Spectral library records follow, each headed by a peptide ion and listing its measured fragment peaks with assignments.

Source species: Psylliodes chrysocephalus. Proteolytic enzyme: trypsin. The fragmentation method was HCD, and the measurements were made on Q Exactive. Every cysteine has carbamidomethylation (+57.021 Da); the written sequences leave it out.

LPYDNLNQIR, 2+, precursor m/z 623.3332
86.097 <25> = Imm-L/I
96.937 <1>
98.060 <2>
102.055 <1>
115.053 <2>
115.062 <1>
120.081 <3>
126.055 <2>
129.102 <2>
136.076 <19> = Imm-Y
157.097 <2>
175.119 <15> = y1
183.149 <27> = a2
185.092 <5>
199.181 <9>
201.123 <2>
211.144 <20> = b2
227.176 <2>
233.128 <32> = internal PY-CO
238.118 <2>
251.104 <2>
261.123 <12> = internal PY
288.202 <8> = y2
374.208 <2> = b3
376.149 <13> = internal PYD
416.261 <6> = y3
489.234 <4> = b4
490.192 <3> = internal PYDN
509.274 <12>
509.775 <27>
518.265 <2> = y8++
530.305 <19> = y4
547.286 <1>
557.788 <5> = y9-H2O++
558.278 <13> = y9-NH3++
561.301 <1>
566.714 <1>
566.791 <100> = y9++
586.253 <2> = b5-NH3
600.824 <2>
603.277 <3> = b5
614.823 <1> = precursor-NH3++
632.338 <1>
641.311 <3>
643.389 <12> = y5
675.393 <1>
716.361 <1> = b6
724.378 <1>
757.432 <25> = y6
762.415 <2>
763.418 <3>
788.383 <3>
833.456 <3>
834.453 <5>
855.436 <2> = y7-NH3
872.457 <47> = y7
920.487 <3>
921.489 <5>
1017.536 <5>
1018.537 <13>
1035.267 <1>
1035.521 <56> = y8
1045.497 <2>
1132.573 <14> = y9
Assignment confidence: almost certain, 99%

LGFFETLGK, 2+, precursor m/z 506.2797
70.066 <5>
72.081 <6>
83.923 <3>
84.081 <3> = Imm-K-NH3
86.097 <100> = Imm-L/I
120.081 <77> = Imm-F
129.102 <9> = y1-H2O
136.075 <1>
143.118 <11> = a2
147.113 <5> = y1
157.097 <1>
171.113 <21> = b2
175.119 <3>
177.103 <5> = internal GF-CO
186.124 <3> = y2-H2O
199.181 <6>
200.140 <1>
201.122 <3> = y4-NH3++
204.134 <12> = y2
205.097 <1> = internal GF
227.176 <1>
228.135 <1>
247.075 <2>
260.195 <1>
267.149 <14> = internal FF-CO
273.160 <3>
277.118 <5> = internal FE
295.144 <5> = internal FF
317.218 <9> = y3
318.182 <6> = b3
332.108 <1>
347.692 <2> = y6++
350.211 <2>
352.165 <1> = internal GFF
360.154 <3> = internal FET-H2O
378.167 <4> = internal FET
418.265 <13> = y4
421.226 <4> = y7++
489.276 <3>
525.233 <1> = internal FFET
529.297 <4> = y5-H2O
547.309 <18> = y5
564.240 <1>
582.252 <2>
677.329 <3> = b6-H2O
694.377 <27> = y6
699.411 <3>
700.419 <3>
784.423 <3>
841.446 <12> = y7
898.466 <28> = y8
Assignment confidence: almost certain, 99%

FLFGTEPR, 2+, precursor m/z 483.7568
70.066 <5> = Imm-P
72.081 <9>
78.481 <2>
78.486 <2>
84.045 <2> = Imm-E-H2O
84.081 <2>
86.097 <74> = Imm-L/I
102.055 <1> = Imm-E
105.066 <20>
120.081 <98> = Imm-F
129.103 <6>
130.086 <3>
136.076 <4>
143.118 <3>
147.113 <5>
159.091 <6>
175.119 <13> = y1
181.060 <6>
187.086 <3>
187.144 <8>
193.097 <5>
197.128 <2>
199.071 <4>
205.097 <2> = internal FG
215.139 <17>
216.098 <26>
228.133 <1>
230.129 <1>
233.165 <100> = a2
234.145 <2>
243.134 <10>
251.122 <2>
255.145 <7> = y2-NH3
261.159 <30> = b2
272.171 <26> = y2
274.186 <3>
306.181 <2>
313.120 <5>
329.195 <1>
344.673 <6> = y6-H2O++
353.681 <2> = y6++
387.272 <2>
401.214 <4> = y3
430.763 <2>
440.280 <73>
451.259 <1>
497.792 <5>
501.358 <2>
502.258 <4> = y4
508.283 <2>
541.271 <2> = y5-H2O
554.334 <5>
559.283 <30> = y5
601.402 <2>
602.406 <8>
604.859 <16>
632.283 <2>
660.368 <4>
669.376 <6>
705.387 <5>
706.351 <67> = y6
749.471 <10>
750.477 <24>
819.432 <5> = y7
Assignment confidence: almost certain, 99%

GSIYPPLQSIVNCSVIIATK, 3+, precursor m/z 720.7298
173.129 <13>
175.119 <11>
183.149 <31>
185.165 <13>
189.087 <10>
201.088 <12>
201.123 <18>
211.144 <19>
214.120 <10>
215.140 <19>
228.134 <12>
229.118 <23>
240.134 <79> = b3-H2O
243.134 <17>
248.160 <15> = y2
258.144 <46> = b3
259.091 <10>
275.171 <10>
319.198 <23> = y3
361.141 <12>
388.256 <17>
393.212 <13> = a4
421.205 <10> = b4
432.283 <14> = y4
436.258 <19> = internal PPLQ
503.269 <10> = y9++
505.278 <13>
545.369 <16> = y5
589.305 <10>
598.394 <56>
599.409 <15>
602.354 <11>
615.331 <48>
618.359 <14>
636.373 <11> = internal PPLQSI
688.387 <12>
709.430 <25>
717.414 <11>
726.459 <10>
730.411 <40>
731.473 <23> = y7
735.447 <15>
768.719 <40>
825.526 <13>
843.497 <19>
849.492 <10>
861.979 <13> = y16-NH3++
870.491 <100> = y16++
880.471 <12>
891.502 <17> = y8
892.381 <12>
954.557 <13>
956.585 <11>
981.520 <10>
1005.535 <38> = y9
1006.522 <12>
1047.505 <17>
1075.501 <13>
1076.524 <12>
1083.610 <10>
1104.608 <23> = y10
1152.584 <25>
1154.632 <10>
1229.647 <21>
Assignment confidence: almost certain, 99%